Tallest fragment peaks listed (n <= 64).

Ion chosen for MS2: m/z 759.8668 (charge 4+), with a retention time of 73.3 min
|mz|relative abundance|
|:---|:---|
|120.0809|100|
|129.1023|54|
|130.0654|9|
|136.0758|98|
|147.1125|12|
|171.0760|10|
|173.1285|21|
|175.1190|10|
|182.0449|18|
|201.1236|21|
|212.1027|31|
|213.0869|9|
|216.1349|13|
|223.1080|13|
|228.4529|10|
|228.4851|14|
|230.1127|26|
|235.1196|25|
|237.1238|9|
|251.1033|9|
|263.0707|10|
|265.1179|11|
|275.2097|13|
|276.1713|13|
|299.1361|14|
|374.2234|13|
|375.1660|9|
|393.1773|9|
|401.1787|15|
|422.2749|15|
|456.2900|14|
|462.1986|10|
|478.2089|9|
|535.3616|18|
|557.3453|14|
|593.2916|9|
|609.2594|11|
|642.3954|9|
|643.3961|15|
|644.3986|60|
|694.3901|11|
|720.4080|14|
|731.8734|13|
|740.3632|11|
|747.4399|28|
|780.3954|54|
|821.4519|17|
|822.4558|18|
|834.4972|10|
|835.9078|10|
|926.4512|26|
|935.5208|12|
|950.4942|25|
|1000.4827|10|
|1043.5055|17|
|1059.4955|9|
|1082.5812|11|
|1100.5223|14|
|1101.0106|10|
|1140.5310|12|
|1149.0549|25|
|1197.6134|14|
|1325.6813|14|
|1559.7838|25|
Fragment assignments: 120.0809 [Imm-F], 129.1023 [y1-H2O], 136.0758 [Imm-Y], 147.1125 [y1], 173.1285 [a2], 201.1236 [b2], 212.1027 [int(PN)], 213.0869 [int(PD)], 223.1080 [int(SY-CO)], 230.1127 [int(TQ)], 235.1196 [int(PH)], 237.1238 [int(YT-CO)], 251.1033 [int(SY)], 265.1179 [int(YT)], 275.2097 [y2], 276.1713 [int(FK)], 299.1361 [int(PNS)], 374.2234 [y6^2+], 375.1660 [int(YTQ-H2O)], 393.1773 [int(YTQ)], 422.2749 [y3], 478.2089 [int(PHQD)], 535.3616 [y4], 593.2916 [b5], 731.8734 [y12^2+], 740.3632 [b6], 747.4399 [y6], 780.3954 [y13^2+], 835.9078 [y14-H2O^2+], 926.4512 [y15^2+], 935.5208 [y8], 1043.5055 [y17^2+], 1082.5812 [y9], 1100.5223 [y18^2+], 1140.5310 [y19-NH3^2+], 1149.0549 [y19^2+], 1197.6134 [y10], 1325.6813 [y11], 1559.7838 [y13]
Candidate: ISYTQFPNSFYEPHQDFTSPDIFKK
ID confidence: 0.99
Next best: -
Mods: none
Elemental formula: C143H198N32O42
Calculated mass: 3035.4341 Da
Explained intensity: 70%
Protein: Serine/threonine-protein kinase VRK2 (VRK2, Q86Y07)
Protein positions: 420-444
Precursor neutral mass: 3035.438 Da
Residues whose order the peaks leave open: I1-S2, Y3-Q5, S9-F10, Y11-E12, T18-S19, P20-D21
Likely co-fragmented peptide: SKVPVLDEGLTSVETYTPAIR/3 at m/z 759.08, with 175.1190 [y1], 216.1349 [b2], 456.2900 [y4], 557.3453 [y5], 720.4080 [y6], 821.4519 [y7], 950.4942 [y8]

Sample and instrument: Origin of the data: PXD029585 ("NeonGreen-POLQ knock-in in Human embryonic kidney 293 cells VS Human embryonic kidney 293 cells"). Organism of origin: Homo sapiens. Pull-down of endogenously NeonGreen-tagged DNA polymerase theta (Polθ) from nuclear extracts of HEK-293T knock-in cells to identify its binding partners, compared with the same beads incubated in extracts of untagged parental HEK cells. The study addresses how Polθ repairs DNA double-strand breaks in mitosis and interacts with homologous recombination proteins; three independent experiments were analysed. Conditions of this sample: strain: HEK-293T; material: nuclear extract; extract: mNeonGreen-Trap immunoprecipitation. Enzyme used for proteolysis: trypsin. Setup: Orbitrap Exploris 480, HCD.